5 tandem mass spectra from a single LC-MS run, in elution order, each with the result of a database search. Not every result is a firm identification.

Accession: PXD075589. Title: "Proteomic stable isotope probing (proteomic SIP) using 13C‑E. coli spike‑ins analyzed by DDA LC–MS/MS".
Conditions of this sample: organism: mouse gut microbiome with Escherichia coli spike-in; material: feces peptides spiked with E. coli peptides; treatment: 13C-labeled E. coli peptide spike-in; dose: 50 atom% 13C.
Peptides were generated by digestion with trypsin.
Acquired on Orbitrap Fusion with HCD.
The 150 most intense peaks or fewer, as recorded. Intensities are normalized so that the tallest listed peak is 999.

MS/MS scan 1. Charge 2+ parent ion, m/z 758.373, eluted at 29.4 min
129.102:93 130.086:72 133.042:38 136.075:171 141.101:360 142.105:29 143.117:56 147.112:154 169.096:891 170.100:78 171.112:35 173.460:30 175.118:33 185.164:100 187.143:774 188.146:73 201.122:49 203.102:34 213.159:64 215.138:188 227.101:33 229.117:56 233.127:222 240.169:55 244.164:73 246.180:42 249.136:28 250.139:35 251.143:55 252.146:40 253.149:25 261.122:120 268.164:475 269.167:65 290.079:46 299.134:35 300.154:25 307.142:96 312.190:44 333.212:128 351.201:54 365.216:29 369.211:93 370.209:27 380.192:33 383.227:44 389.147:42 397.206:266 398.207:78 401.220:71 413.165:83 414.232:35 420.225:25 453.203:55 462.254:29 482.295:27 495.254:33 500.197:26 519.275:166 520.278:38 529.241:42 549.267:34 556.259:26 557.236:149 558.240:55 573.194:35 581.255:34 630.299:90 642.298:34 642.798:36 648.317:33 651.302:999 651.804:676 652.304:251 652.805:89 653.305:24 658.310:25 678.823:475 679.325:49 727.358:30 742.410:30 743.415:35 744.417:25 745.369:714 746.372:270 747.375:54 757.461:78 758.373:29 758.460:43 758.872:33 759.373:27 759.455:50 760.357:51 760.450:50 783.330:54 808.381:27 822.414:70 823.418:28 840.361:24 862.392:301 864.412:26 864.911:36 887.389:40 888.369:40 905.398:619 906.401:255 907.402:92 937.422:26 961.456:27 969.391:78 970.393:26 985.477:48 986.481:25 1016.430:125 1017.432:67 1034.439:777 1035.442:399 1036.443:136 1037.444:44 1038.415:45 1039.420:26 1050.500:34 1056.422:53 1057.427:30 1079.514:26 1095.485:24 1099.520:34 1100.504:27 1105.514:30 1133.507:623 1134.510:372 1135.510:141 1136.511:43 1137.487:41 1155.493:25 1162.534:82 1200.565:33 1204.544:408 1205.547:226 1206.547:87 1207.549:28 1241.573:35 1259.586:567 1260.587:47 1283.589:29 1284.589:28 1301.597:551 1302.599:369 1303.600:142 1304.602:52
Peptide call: TLPAVEC[Carbamidomethyl]PEGESVK
ID confidence: very high, 99%
Alternatives: nothing close
Explained peaks:
m/z 147.112: y1
m/z 246.180: y2
m/z 333.212: y3
m/z 462.254: y4
m/z 519.275: y5
m/z 648.317: y6
m/z 745.369: y7
m/z 905.398: y8
m/z 453.203: y8++
m/z 1034.439: y9
m/z 1133.507: y10
m/z 1204.544: y11
m/z 1301.597: y12
m/z 651.302: y12++
m/z 215.138: b2
m/z 312.190: b3
m/z 383.227: b4
m/z 482.295: b5
m/z 129.102: y1-H2O
m/z 130.086: y1-NH3
m/z 727.358: y7-H2O
m/z 887.389: y8-H2O
m/z 888.369: y8-NH3
m/z 1016.430: y9-H2O
m/z 1283.589: y12-H2O
m/z 642.298: y12-H2O++
m/z 365.216: b4-H2O
m/z 187.143: a2
m/z 141.101: internal PA-CO
m/z 143.117: internal AV-CO
m/z 169.096: internal PA
m/z 171.112: internal AV
m/z 201.122: internal VE-CO
m/z 227.101: internal PE
m/z 229.117: internal VE
m/z 268.164: internal PAV
m/z 290.079: internal EC[Carbamidomethyl]
m/z 300.154: internal AVE
m/z 389.147: internal VEC[Carbamidomethyl]
m/z 397.206: internal PAVE
m/z 413.165: internal PEGE
m/z 500.197: internal PEGES
m/z 557.236: internal PAVEC[Carbamidomethyl]
m/z 133.042: immonium C(cam)
m/z 142.105: internal PA-CO isotope
m/z 170.100: internal PA isotope
m/z 188.146: a2 isotope
m/z 269.167: internal PAV isotope
m/z 398.207: internal PAVE isotope
m/z 520.278: y5 isotope
m/z 558.240: internal PAVEC[Carbamidomethyl] isotope
m/z 642.798: y12-H2O++ isotope
m/z 651.804: y12++ isotope
m/z 652.304: y12++ 2nd isotope
m/z 652.805: y12++ 3rd isotope
m/z 746.372: y7 isotope
m/z 747.375: y7 2nd isotope
m/z 906.401: y8 isotope
m/z 907.402: y8 2nd isotope
m/z 1017.432: y9-H2O isotope
m/z 1035.442: y9 isotope
m/z 1036.443: y9 2nd isotope
m/z 1037.444: y9 3rd isotope
m/z 1134.510: y10 isotope
m/z 1135.510: y10 2nd isotope
m/z 1136.511: y10 3rd isotope
m/z 1205.547: y11 isotope
m/z 1206.547: y11 2nd isotope
m/z 1207.549: y11 3rd isotope
m/z 1284.589: y12-H2O isotope
m/z 1302.599: y12 isotope
m/z 1303.600: y12 2nd isotope
m/z 1304.602: y12 3rd isotope

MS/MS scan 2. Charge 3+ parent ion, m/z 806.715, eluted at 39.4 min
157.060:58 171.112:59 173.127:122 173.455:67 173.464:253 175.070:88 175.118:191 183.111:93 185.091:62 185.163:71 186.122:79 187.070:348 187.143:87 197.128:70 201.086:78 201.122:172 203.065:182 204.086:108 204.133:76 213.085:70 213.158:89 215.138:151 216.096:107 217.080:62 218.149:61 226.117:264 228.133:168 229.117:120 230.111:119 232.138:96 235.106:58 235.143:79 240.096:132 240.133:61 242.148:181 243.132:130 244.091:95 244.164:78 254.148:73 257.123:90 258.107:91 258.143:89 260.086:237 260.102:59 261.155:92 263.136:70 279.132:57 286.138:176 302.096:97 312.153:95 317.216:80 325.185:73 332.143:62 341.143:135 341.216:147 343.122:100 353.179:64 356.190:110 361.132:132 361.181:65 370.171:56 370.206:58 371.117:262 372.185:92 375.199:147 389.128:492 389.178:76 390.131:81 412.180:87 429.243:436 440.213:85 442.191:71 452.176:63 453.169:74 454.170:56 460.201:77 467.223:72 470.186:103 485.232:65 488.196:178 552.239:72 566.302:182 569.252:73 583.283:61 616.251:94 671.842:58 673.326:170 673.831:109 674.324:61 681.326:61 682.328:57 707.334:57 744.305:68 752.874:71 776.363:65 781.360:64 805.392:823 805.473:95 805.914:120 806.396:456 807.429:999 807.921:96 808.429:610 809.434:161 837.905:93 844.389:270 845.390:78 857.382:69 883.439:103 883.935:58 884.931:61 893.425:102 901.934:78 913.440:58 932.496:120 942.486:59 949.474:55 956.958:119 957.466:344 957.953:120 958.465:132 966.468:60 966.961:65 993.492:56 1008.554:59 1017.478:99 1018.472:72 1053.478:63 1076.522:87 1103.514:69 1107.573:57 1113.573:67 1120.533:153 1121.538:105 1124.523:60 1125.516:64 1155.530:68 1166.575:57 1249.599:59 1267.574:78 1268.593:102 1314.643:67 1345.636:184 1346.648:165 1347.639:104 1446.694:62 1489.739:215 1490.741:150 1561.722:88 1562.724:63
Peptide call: SDGEVQQIDTPQYLYDHPANK
ID confidence: very high, 99%
Alternatives: nothing close
Explained peaks:
m/z 261.155: y2
m/z 429.243: y4
m/z 566.302: y5
m/z 681.326: y6
m/z 844.389: y7
m/z 957.466: y8
m/z 1120.533: y9
m/z 1345.636: y11
m/z 673.326: y11++
m/z 1446.694: y12
m/z 1561.722: y13
m/z 781.360: y13++
m/z 837.905: y14++
m/z 901.934: y15++
m/z 203.065: b2
m/z 260.086: b3
m/z 389.128: b4
m/z 488.196: b5
m/z 616.251: b6
m/z 744.305: b7
m/z 1103.514: y9-NH3
m/z 893.425: y15-NH3++
m/z 956.958: y16-H2O++
m/z 371.117: b4-H2O
m/z 470.186: b5-H2O
m/z 175.070: a2
m/z 361.132: a4
m/z 460.201: a5
m/z 286.138: internal GEV
m/z 302.096: internal DGE
m/z 356.190: internal VQQ
m/z 370.206: internal QQI
m/z 389.178: internal PQY
m/z 440.213: internal YLY
m/z 442.191: internal DTPQ
m/z 485.232: internal EVQQ
m/z 390.131: b4 isotope
m/z 673.831: y11++ isotope
m/z 845.390: y7 isotope
m/z 958.465: y8 isotope
m/z 1121.538: y9 isotope
m/z 1346.648: y11 isotope
m/z 1562.724: y13 isotope

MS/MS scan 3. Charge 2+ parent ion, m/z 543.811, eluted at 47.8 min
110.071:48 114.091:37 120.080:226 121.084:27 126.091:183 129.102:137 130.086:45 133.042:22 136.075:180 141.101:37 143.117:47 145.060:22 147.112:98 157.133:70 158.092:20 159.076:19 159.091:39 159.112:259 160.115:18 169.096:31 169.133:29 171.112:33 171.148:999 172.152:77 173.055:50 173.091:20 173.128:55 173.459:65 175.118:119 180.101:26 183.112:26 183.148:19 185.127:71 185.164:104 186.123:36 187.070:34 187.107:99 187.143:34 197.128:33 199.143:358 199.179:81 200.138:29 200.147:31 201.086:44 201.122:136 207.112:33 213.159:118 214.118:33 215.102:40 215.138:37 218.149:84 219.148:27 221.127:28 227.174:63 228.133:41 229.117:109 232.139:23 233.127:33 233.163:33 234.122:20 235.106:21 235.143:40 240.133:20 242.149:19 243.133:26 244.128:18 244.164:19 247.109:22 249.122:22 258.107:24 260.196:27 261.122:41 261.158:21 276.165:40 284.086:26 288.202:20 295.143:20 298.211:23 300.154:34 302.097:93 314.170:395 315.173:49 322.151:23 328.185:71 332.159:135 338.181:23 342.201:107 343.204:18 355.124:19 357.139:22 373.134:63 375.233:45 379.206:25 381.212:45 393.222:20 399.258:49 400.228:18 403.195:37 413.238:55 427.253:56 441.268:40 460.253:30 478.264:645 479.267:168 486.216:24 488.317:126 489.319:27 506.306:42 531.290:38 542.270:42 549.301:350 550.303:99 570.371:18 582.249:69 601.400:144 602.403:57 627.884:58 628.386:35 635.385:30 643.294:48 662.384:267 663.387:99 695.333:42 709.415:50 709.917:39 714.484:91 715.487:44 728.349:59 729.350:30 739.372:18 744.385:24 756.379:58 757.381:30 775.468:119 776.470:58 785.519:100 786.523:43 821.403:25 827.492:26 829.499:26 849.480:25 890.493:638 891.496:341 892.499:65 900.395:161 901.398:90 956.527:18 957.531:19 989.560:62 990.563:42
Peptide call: DGEALLLVTR
ID confidence: high, 90%
Alternatives: nothing close
Explained peaks:
m/z 175.118: y1
m/z 276.165: y2
m/z 375.233: y3
m/z 488.317: y4
m/z 601.400: y5
m/z 714.484: y6
m/z 785.519: y7
m/z 173.055: b2
m/z 302.097: b3
m/z 373.134: b4
m/z 486.216: b5
m/z 158.092: y1-NH3
m/z 284.086: b3-H2O
m/z 355.124: b4-H2O
m/z 145.060: a2
m/z 489.319: y4 isotope
m/z 602.403: y5 isotope
m/z 715.487: y6 isotope
m/z 786.523: y7 isotope

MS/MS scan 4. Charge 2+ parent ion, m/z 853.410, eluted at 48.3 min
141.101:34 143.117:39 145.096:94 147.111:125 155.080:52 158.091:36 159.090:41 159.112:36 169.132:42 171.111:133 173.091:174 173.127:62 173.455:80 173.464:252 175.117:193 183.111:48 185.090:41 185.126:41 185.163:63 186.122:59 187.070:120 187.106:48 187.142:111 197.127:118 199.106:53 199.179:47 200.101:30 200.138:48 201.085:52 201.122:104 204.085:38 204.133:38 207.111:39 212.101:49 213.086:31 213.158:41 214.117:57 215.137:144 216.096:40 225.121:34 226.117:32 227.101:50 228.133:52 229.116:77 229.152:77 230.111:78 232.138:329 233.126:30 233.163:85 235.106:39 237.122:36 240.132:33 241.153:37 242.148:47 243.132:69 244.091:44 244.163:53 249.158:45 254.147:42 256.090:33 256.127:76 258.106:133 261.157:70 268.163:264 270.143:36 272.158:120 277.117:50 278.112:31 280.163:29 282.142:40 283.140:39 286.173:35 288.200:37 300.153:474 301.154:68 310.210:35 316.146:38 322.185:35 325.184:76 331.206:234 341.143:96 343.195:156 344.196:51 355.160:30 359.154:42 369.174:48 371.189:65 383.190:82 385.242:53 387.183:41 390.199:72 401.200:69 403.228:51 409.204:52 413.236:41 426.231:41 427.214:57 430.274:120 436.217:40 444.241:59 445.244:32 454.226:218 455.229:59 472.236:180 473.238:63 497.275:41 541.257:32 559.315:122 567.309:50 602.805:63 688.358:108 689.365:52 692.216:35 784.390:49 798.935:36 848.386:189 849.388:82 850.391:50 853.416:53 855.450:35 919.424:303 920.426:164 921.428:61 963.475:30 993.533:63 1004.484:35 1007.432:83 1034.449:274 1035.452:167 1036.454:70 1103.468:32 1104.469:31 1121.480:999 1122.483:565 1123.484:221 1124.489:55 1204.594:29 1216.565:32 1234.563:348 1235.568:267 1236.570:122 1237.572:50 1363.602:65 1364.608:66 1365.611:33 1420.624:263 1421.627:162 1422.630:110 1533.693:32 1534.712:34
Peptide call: no peptide assigned

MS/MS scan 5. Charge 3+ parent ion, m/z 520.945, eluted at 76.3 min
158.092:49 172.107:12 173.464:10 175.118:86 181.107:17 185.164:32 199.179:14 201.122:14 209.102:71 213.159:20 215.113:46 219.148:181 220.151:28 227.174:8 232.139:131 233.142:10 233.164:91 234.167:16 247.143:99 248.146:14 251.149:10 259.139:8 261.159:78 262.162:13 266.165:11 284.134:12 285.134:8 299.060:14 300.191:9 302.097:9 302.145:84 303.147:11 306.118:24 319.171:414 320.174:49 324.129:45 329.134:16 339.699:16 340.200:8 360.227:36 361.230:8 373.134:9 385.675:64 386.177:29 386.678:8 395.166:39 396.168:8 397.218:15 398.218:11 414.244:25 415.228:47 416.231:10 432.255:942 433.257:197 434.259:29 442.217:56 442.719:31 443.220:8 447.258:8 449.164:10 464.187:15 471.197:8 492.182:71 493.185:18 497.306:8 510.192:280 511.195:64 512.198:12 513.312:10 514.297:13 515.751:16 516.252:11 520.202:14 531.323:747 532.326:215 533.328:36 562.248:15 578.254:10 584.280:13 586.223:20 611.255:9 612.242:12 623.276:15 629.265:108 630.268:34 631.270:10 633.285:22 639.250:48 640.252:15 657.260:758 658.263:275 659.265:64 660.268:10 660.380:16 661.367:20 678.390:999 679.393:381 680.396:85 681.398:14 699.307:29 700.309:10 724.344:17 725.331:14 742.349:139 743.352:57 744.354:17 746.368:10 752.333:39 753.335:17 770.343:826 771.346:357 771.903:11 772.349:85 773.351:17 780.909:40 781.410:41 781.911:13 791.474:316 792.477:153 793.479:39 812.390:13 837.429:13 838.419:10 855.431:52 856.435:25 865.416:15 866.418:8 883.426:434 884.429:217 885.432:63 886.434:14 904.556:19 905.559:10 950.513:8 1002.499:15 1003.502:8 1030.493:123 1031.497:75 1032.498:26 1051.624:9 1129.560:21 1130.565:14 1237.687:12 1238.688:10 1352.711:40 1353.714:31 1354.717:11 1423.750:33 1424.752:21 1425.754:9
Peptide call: HADADFLLFVLSGR
ID confidence: very high, 99%
Alternatives: nothing close
Explained peaks:
m/z 175.118: y1
m/z 232.139: y2
m/z 319.171: y3
m/z 432.255: y4
m/z 531.323: y5
m/z 266.165: y5++
m/z 678.390: y6
m/z 339.699: y6++
m/z 791.474: y7
m/z 904.556: y8
m/z 1051.624: y9
m/z 1237.687: y11
m/z 1352.711: y12
m/z 1423.750: y13
m/z 209.102: b2
m/z 324.129: b3
m/z 395.166: b4
m/z 510.192: b5
m/z 657.260: b6
m/z 329.134: b6++
m/z 770.343: b7
m/z 385.675: b7++
m/z 883.426: b8
m/z 442.217: b8++
m/z 1030.493: b9
m/z 515.751: b9++
m/z 1129.560: b10
m/z 158.092: y1-NH3
m/z 215.113: y2-NH3
m/z 302.145: y3-NH3
m/z 414.244: y4-H2O
m/z 415.228: y4-NH3
m/z 513.312: y5-H2O
m/z 514.297: y5-NH3
m/z 660.380: y6-H2O
m/z 661.367: y6-NH3
m/z 306.118: b3-H2O
m/z 492.182: b5-H2O
m/z 639.250: b6-H2O
m/z 752.333: b7-H2O
m/z 865.416: b8-H2O
m/z 181.107: a2
m/z 629.265: a6
m/z 742.349: a7
m/z 855.431: a8
m/z 1002.499: a9
m/z 780.909: precursor++
m/z 185.164: internal VL-CO
m/z 199.179: internal LL-CO
m/z 201.122: internal LS
m/z 213.159: internal VL
m/z 219.148: internal FV-CO
m/z 227.174: internal LL
m/z 233.164: internal FL-CO
m/z 247.143: internal FV
m/z 261.159: internal FL
m/z 300.191: internal VLS
m/z 302.097: internal DAD
m/z 360.227: internal LFV
m/z 373.134: internal ADAD
m/z 447.258: internal FVLS
m/z 449.164: internal DADF
m/z 220.151: internal FV-CO isotope
m/z 233.142: y2 isotope
m/z 234.167: internal FL-CO isotope
m/z 248.146: internal FV isotope
m/z 262.162: internal FL isotope
m/z 303.147: y3-NH3 isotope
m/z 320.174: y3 isotope
m/z 340.200: y6++ isotope
m/z 361.230: internal LFV isotope
m/z 386.177: b7++ isotope
m/z 386.678: b7++ 2nd isotope
m/z 396.168: b4 isotope
m/z 416.231: y4-NH3 isotope
m/z 433.257: y4 isotope
m/z 434.259: y4 2nd isotope
m/z 442.719: b8++ isotope
m/z 443.220: b8++ 2nd isotope
m/z 493.185: b5-H2O isotope
m/z 511.195: b5 isotope
m/z 512.198: b5 2nd isotope
m/z 516.252: b9++ isotope
m/z 532.326: y5 isotope
m/z 533.328: y5 2nd isotope
m/z 630.268: a6 isotope
m/z 631.270: a6 2nd isotope
m/z 640.252: b6-H2O isotope
m/z 658.263: b6 isotope
m/z 659.265: b6 2nd isotope
m/z 660.268: b6 3rd isotope
m/z 679.393: y6 isotope
m/z 680.396: y6 2nd isotope
m/z 681.398: y6 3rd isotope
m/z 743.352: a7 isotope
m/z 744.354: a7 2nd isotope
m/z 753.335: b7-H2O isotope
m/z 771.346: b7 isotope
m/z 772.349: b7 2nd isotope
m/z 773.351: b7 3rd isotope
m/z 781.410: precursor++ isotope
m/z 781.911: precursor++ 2nd isotope
m/z 792.477: y7 isotope
m/z 793.479: y7 2nd isotope
m/z 856.435: a8 isotope
m/z 866.418: b8-H2O isotope
m/z 884.429: b8 isotope
m/z 885.432: b8 2nd isotope
m/z 886.434: b8 3rd isotope
m/z 905.559: y8 isotope
m/z 1003.502: a9 isotope
m/z 1031.497: b9 isotope
m/z 1032.498: b9 2nd isotope
m/z 1130.565: b10 isotope
m/z 1238.688: y11 isotope
m/z 1353.714: y12 isotope
m/z 1354.717: y12 2nd isotope
m/z 1424.752: y13 isotope
m/z 1425.754: y13 2nd isotope